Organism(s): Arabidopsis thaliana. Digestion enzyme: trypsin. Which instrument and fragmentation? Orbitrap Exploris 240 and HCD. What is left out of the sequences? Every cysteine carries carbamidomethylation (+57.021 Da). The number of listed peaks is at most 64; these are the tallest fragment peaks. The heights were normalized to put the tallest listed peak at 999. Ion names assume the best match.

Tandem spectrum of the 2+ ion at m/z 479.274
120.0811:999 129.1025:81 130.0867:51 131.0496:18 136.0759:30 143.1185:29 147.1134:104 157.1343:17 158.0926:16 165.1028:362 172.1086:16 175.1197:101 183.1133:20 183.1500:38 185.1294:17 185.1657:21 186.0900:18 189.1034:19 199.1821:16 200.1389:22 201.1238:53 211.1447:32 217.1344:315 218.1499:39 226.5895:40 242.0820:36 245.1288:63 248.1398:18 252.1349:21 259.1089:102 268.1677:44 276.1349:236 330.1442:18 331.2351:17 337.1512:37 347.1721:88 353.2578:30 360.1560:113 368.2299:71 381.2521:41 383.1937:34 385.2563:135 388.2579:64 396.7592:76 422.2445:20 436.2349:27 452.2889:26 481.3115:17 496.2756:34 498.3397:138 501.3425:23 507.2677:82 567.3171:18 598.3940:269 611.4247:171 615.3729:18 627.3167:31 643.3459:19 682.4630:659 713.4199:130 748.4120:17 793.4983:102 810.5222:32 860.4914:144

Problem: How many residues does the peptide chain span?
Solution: Peptide length = 9 residues.

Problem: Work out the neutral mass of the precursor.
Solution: The calculation (m/z − 1.00728) × 2 returns 956.533 Da.

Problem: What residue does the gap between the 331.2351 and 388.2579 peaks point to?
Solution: The two peaks differ by 57.0228; this matches glycine (G), residue mass 57.0215.

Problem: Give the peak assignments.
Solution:
ion	m/z
imm(F)	120.0811
y1-H2O	129.1025
y1-NH3	130.0867
y1	147.1134
LA-CO internal	157.1343
PL-CO internal	183.1500
LA internal	185.1294
y2-H2O	200.1389
y2-NH3	201.1238
PL internal	211.1447
a2	217.1344
y2	218.1499
b2	245.1288
PLG internal	268.1677
y3	331.2351
b3	360.1560
PLGL internal	381.2521
DPLG internal	383.1937
y4	388.2579
PLGLA internal	452.2889
y5	501.3425
y6	598.3940
b6	627.3167
y7	713.4199
y8	860.4914

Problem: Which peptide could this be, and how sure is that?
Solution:
  PFDPLGLAK, very strong

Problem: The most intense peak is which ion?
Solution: Assignment for m/z 120.0811: imm(F), i.e. the immonium ion of phenylalanine.

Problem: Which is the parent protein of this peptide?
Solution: Chlorophyll a-b binding protein CP26, chloroplastic (LHCB5, Q9XF89), residues 205 to 213; it is shared, with other genes numbering 2.

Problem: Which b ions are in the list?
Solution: b2, b3 and b6.

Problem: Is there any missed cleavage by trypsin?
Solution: No missed cleavages.